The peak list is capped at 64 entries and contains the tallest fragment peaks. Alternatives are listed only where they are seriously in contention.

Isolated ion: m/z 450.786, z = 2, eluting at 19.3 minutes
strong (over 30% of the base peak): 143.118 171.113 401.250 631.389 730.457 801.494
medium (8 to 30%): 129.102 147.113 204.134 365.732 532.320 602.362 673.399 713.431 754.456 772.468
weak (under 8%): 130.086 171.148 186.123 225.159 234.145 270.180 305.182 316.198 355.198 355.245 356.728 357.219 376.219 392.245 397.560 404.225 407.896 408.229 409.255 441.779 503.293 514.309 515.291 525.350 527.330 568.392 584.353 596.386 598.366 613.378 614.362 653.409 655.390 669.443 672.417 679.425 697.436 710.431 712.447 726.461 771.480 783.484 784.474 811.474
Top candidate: VAVVRATGK
How sure: high
Modified residues: none
Chemical formula: C39H73N13O11
Theoretical neutral mass: 899.5553 Da
From protein: Brain tumor protein-like (LOC113508404, A0A7E5X1Z5)
Residues whose order the peaks leave open: none
Annotated peaks:
| m/z | ion |
|---|---|
| 129.102 | y1-H2O |
| 130.086 | y1-NH3 |
| 143.118 | a2 |
| 147.113 | y1 |
| 171.113 | b2 |
| 186.123 | y2-H2O |
| 204.134 | y2 |
| 270.180 | b3 |
| 305.182 | y3 |
| 316.198 | y6²⁺ |
| 355.245 | int(VVR) |
| 356.728 | y7-H2O²⁺ |
| 357.219 | y7-NH3²⁺ |
| 365.732 | y7²⁺ |
| 376.219 | y4 |
| 392.245 | y8-H2O²⁺ |
| 401.250 | y8²⁺ |
| 441.779 | precursor-H2O²⁺ |
| 514.309 | y5-H2O |
| 515.291 | y5-NH3 |
| 525.350 | b5 |
| 532.320 | y5 |
| 568.392 | a6 |
| 596.386 | b6 |
| 613.378 | y6-H2O |
| 614.362 | y6-NH3 |
| 631.389 | y6 |
| 669.443 | a7 |
| 679.425 | b7-H2O |
| 697.436 | b7 |
| 712.447 | y7-H2O |
| 713.431 | y7-NH3 |
| 726.461 | a8 |
| 730.457 | y7 |
| 754.456 | b8 |
| 783.484 | y8-H2O |
| 784.474 | y8-NH3 |
| 801.494 | y8 |

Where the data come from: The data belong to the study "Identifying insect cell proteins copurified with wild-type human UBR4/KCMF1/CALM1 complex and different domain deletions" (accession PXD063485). The sample was taken from Trichoplusia ni. Experimental condition: strain: High Five cells; material: purified recombinant human UBR4/KCMF1/CALM1 complex with copurified insect proteins; extract: HisTrap affinity and size-exclusion purification. The sample was digested using trypsin. The spectra come from Orbitrap Exploris 480, and fragmentation was by HCD.